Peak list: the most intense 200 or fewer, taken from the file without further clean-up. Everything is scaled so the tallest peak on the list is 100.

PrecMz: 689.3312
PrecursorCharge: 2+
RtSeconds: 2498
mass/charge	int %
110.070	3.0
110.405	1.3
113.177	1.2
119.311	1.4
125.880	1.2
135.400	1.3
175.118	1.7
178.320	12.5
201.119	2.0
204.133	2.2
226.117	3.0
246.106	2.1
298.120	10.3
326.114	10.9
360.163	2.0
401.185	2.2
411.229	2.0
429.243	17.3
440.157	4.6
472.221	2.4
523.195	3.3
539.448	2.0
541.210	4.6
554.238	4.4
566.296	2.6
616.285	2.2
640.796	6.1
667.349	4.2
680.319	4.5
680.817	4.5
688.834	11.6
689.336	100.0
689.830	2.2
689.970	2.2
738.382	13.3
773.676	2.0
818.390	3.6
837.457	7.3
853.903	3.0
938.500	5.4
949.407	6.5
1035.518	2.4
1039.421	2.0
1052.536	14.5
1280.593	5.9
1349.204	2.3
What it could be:
#1 PC[Nethylmaleimide]NTVATHPQGK, probability 99%
Intensity explained: 46%
Observed mass: 1376.648 Da
Cleavage: one end was not made by the enzyme
Order not shown by the fragments: P9-Q10
Fragment matches: 204.133: y2 | 429.243: y4 | 566.296: y5 | 667.349: y6 | 738.382: y7 | 837.457: y8 | 938.500: y9 | 1052.536: y10 | 1280.593: y11 | 640.796: y11^2+ | 326.114: b2 | 440.157: b3 | 541.210: b4 | 949.407: b8 | 616.285: b11^2+ | 411.229: y4-H2O | 1035.518: y10-NH3 | 523.195: b4-H2O | 298.120: a2 | 680.319: precursor-H2O^2+ | 226.117: int PQ | 110.070: H immonium | 680.817: precursor-H2O^2+ isotope

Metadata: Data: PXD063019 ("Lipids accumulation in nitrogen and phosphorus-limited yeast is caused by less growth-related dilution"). Species in the dataset: Yarrowia lipolytica and Rhodotorula toruloides. Conditions of this sample: strain: IFO0880; material: cells; method: label-free data-dependent acquisition, Orbitrap Fusion Lumos. Protein digestion was performed with trypsin. Which fragmentation method? HCD.